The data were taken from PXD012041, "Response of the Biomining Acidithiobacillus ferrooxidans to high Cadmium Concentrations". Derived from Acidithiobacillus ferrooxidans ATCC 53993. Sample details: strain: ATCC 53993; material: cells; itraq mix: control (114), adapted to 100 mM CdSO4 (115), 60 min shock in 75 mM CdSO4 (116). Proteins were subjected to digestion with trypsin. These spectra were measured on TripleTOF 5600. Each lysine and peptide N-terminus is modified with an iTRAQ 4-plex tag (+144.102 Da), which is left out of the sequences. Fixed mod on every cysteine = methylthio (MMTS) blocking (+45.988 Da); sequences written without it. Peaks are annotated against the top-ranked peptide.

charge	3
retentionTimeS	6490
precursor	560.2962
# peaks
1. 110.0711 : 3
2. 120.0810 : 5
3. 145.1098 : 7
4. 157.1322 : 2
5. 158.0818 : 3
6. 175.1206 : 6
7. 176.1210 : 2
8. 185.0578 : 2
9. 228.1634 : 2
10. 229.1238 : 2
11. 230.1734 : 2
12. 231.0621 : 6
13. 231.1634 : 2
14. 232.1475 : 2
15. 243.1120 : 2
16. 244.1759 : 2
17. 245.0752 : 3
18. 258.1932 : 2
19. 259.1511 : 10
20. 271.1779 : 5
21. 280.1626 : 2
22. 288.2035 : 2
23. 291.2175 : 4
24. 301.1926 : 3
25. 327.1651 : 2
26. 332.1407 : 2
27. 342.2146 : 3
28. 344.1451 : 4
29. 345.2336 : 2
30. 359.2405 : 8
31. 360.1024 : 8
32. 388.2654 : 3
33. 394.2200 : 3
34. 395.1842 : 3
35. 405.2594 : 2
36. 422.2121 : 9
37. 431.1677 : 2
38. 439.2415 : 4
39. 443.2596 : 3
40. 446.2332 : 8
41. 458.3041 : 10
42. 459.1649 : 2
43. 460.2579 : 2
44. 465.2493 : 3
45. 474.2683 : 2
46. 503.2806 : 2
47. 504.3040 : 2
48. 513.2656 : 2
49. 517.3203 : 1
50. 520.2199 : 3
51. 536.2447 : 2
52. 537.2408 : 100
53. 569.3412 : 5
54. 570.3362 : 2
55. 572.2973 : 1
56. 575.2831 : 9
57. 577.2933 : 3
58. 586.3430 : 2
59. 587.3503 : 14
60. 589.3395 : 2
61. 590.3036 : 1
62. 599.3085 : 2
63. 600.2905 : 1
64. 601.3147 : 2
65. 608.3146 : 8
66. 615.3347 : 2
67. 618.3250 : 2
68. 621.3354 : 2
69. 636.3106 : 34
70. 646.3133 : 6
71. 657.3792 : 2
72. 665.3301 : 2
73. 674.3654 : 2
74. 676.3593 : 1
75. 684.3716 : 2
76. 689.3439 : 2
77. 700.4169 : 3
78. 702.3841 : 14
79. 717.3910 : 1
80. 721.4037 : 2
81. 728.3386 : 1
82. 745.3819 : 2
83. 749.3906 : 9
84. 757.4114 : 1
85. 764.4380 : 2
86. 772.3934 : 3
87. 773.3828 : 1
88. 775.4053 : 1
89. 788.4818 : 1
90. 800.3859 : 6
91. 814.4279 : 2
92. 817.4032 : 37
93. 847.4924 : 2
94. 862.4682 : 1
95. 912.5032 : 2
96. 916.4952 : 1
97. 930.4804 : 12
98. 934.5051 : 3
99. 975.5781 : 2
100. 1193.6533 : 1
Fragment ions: 175.1206 [y1 +R], 458.3041 [y4 +LIG], 700.4169 [y6 +NQ], 847.4924 [y7 +F], 934.5051 [y8 +S], 244.1759 [b1 +V], 446.2332 [b3 +SD], 575.2831 [b4 +E], 646.3133 [b5 +A], 745.3819 [b6 +V], 569.3412 [y5-NH3], 916.4952 [y8-H2O], 717.3910 [a6], 120.0810 [immonium F], 145.1098 [tag ion]
Candidate: VSDEAVSFNQLIGR
Posterior probability: 0.90
Alternatives: nothing close
PTMs: only the fixed ones
Molecular formula: C70[13C]3H119N20[15N]O24
Intensity explained: 14%
Order not shown by the fragments: S2-D3, N9-Q10, L11-G13